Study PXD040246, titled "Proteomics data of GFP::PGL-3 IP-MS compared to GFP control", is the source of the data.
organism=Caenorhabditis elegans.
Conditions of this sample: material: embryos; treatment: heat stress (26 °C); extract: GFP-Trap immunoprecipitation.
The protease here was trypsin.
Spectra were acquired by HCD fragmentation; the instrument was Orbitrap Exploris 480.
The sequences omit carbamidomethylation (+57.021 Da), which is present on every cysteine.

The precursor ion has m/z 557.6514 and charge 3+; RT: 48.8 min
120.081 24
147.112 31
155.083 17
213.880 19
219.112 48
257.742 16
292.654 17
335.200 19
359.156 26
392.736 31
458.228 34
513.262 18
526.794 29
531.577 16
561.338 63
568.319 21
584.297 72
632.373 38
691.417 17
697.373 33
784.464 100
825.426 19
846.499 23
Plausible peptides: {"MRPQALQTLAPGLFK": "secure, 99%"}
Modified residues: none
Theoretical neutral mass: 1669.9338 Da
Precursor error: -0.8 ppm
Protein: Proteasome component Ecm29 N-terminal domain-containing protein (ecps-1, Q18983)
Location: 374-388
Taxon: Caenorhabditis elegans
Fragment assignments:
* 120.081 = Imm-F
* 147.112 = y1
* 155.083 = internal PG
* 292.654 = b5++
* 513.262 = b4
* 561.338 = y5
* 584.297 = b5
* 632.373 = y6
* 697.373 = b6
* 825.426 = b7
* 846.499 = y8